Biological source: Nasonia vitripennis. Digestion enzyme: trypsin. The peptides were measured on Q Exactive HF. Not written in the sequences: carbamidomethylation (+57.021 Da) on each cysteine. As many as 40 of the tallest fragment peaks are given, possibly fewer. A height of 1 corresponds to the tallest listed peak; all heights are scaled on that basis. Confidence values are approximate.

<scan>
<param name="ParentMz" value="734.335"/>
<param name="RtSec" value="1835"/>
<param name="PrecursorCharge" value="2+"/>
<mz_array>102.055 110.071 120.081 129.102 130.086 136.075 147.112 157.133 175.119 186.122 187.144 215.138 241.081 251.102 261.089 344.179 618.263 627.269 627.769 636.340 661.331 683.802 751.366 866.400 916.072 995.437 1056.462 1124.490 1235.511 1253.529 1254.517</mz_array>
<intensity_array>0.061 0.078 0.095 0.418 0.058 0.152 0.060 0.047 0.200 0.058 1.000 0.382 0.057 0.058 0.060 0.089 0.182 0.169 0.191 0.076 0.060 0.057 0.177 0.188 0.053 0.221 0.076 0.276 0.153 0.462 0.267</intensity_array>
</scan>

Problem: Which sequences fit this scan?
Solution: TLEEEDDDAFKR
Certainty: 99%

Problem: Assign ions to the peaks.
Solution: 102.055 -> E immonium, 120.081 -> F immonium, 175.119 -> y1, 187.144 -> a2, 215.138 -> b2, 344.179 -> b3, 618.263 -> y10-H2O^2, 627.269 -> y10^2, 627.769 -> y10^2 iso1, 636.340 -> y5, 683.802 -> y11^2, 751.366 -> y6, 866.400 -> y7, 995.437 -> y8, 1124.490 -> y9, 1235.511 -> y10-H2O, 1253.529 -> y10